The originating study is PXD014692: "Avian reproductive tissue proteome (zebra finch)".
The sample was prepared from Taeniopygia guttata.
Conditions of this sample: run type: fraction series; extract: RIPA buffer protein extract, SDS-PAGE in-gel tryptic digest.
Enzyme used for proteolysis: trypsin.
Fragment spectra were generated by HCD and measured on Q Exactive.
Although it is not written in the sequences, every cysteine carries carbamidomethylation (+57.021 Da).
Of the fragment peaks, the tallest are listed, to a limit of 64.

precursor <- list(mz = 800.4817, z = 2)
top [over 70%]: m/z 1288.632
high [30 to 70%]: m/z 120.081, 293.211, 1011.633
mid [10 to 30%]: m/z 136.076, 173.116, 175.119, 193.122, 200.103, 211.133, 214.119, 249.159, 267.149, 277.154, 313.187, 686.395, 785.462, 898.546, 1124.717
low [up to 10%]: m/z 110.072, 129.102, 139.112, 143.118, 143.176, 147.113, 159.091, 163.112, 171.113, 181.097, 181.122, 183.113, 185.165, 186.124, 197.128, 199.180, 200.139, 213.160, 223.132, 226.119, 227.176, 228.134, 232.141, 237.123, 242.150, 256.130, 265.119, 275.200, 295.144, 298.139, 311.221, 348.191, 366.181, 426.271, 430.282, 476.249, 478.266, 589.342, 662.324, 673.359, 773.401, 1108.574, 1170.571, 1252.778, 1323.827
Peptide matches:
* YLAQIILVGAQVVGR	99%
Modifications: none
Molecular formula: C74H126N20O19
Calculated monoisotopic mass: 1598.9508 Da
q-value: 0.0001
Order not shown by the fragments: Y1-L2, G9-Q11
Assignments:
- 136.076: imm(Y)
- 175.119: y1
- 228.134: int VGA
- 232.141: y2
- 249.159: a2
- 277.154: b2
- 313.187: int LAQ
- 348.191: b3
- 426.271: int LAQI
- 430.282: y4
- 476.249: b4
- 589.342: b5
- 686.395: y7
- 785.462: y8
- 898.546: y9
- 1011.633: y10
- 1124.717: y11
- 1252.778: y12
- 1323.827: y13